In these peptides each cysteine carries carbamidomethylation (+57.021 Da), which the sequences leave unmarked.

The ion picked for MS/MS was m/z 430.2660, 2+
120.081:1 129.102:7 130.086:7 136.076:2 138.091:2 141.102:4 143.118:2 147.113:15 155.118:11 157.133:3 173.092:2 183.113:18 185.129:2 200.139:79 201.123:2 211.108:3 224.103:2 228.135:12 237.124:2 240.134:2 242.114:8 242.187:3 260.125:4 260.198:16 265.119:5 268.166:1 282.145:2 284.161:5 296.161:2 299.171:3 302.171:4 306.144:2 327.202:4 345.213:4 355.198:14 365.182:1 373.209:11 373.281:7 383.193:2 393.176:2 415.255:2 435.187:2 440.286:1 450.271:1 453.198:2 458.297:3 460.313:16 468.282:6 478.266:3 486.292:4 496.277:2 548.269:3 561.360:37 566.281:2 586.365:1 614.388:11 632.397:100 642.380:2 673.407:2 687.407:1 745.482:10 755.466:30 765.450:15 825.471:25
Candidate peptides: {"NLATSLLK": "99%"}
Mass error: -0.0 ppm; Matched intensity: 69%; Cleavages seen: 7 of 7; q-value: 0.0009; Precursor neutral mass: 858.517 Da
Peak assignments:
632.40  y6
200.14  a2
561.36  y5
183.11  internal SL-H2O
460.31  y4
260.20  y2
147.11  y1
228.14  b2
614.39  y6-H2O
373.21  internal LATS
745.48  y7
242.11  internal ATS-H2O
129.10  y1-H2O
130.09  y1-NH3
373.28  y3
284.16  internal TSL-H2O
260.13  internal ATS
302.17  internal TSL
157.13  internal LA-CO
299.17  b3
211.11  b2-NH3
242.19  y2-H2O
185.13  internal LA
415.26  internal TSLL
201.12  internal SL
282.15  b3-NH3
383.19  b4-NH3
173.09  internal AT

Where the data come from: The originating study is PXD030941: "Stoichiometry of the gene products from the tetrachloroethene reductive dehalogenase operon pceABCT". Cleavage enzyme: trypsin. Recorded on Orbitrap Exploris 480.